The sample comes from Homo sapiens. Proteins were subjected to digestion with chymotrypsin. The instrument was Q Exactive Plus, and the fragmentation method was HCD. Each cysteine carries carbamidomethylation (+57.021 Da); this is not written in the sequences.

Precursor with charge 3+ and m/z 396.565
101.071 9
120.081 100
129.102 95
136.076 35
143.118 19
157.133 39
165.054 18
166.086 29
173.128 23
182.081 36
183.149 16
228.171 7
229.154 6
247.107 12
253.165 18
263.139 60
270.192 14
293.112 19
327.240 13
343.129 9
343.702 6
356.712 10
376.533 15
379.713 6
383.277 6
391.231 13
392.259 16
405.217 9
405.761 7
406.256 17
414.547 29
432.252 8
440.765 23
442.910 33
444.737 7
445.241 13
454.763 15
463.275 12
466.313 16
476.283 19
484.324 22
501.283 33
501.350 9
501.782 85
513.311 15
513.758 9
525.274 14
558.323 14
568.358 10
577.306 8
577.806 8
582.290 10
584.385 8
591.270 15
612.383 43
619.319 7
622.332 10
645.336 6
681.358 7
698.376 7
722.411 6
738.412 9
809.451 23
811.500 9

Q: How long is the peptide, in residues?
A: Number of residues: 11.

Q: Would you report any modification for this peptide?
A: No.

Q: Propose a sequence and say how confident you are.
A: {"KVVGEKAVNPF": "very strong"}

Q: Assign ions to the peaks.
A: [(120.081, "Imm-F"), (263.139, "y2"), (166.086, "y1"), (406.256, "b8^2"), (454.763, "b9-NH3^2"), (327.240, "b3"), (463.275, "b9^2"), (811.500, "b8"), (228.171, "b2")]

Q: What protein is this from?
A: Cytoskeleton-associated protein 5 (CKAP5, Q14008), residues 468 to 478.

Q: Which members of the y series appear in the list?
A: y1 and y2.

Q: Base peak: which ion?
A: m/z 120.081: Imm-F, the immonium ion of phenylalanine.

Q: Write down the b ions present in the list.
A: b2, b3, b8 and b9.